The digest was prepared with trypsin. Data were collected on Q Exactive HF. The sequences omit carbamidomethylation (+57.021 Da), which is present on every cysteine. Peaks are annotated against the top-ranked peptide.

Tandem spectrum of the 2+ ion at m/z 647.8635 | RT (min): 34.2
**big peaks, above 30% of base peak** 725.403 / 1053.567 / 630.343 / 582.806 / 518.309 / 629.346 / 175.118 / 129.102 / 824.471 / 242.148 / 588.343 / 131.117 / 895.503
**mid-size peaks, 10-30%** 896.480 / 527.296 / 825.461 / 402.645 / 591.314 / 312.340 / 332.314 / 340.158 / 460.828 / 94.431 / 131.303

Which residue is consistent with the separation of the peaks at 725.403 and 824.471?
The gap comes to 99.068. The residue that fits is valine (V), residue mass 99.068.

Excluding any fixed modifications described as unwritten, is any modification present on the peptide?
No, none to report.

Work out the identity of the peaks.
y1: 175.118
y5: 588.343
y6: 725.403
y7: 824.471
y8: 895.503
y10: 1053.567
y10 2+: 527.296
y11 2+: 591.314
b2: 242.148
y11-NH3 2+: 582.806

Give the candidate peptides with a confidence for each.
1. LQGTAVHAIQTR - almost certain

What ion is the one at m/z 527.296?
What appears at m/z 527.296 is y10 2+, namely the last 10 residues (GTAVHAIQTR), charge 2+.

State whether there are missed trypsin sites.
None were missed.

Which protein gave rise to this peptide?
Cardiolipin synthase (BATR1942_16250, A0ABN3ZFX8), residues 261 to 272.